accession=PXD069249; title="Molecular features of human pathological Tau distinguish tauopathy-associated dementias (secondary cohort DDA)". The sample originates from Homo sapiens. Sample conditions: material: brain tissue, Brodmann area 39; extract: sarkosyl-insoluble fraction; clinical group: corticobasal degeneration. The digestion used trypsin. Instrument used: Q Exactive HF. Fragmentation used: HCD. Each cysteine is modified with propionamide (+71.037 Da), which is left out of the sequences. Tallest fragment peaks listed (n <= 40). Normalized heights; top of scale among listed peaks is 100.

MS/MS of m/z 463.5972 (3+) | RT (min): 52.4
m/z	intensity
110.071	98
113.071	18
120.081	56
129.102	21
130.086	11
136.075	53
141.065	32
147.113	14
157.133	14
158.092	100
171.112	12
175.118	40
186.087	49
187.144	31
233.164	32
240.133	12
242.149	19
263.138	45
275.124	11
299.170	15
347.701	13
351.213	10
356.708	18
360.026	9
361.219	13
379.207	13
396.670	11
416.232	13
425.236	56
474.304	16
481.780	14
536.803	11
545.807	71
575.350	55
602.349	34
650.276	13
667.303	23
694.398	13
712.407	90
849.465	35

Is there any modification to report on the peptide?
No reportable modification.

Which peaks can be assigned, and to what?
y1 = 175.118, y3 = 361.219, y4 = 474.304, y5 = 575.350, y6 = 712.407, y6^2 = 356.708, y7 = 849.465, y7^2 = 425.236, y8^2 = 481.780, y10^2 = 545.807, y11^2 = 602.349, b2 = 186.087, b3 = 299.170, y6-H2O = 694.398, y6-H2O^2 = 347.701, y7-H2O^2 = 416.232, y10-H2O^2 = 536.803, a2 = 158.092, int(LG) = 171.112, int(ALG) = 242.149, int(HH) = 275.124, int(GAIH) = 379.207, immonium H = 110.071

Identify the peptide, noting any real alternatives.
NALGAIHHTISVR - firm

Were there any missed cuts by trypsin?
Missed cleavages: none.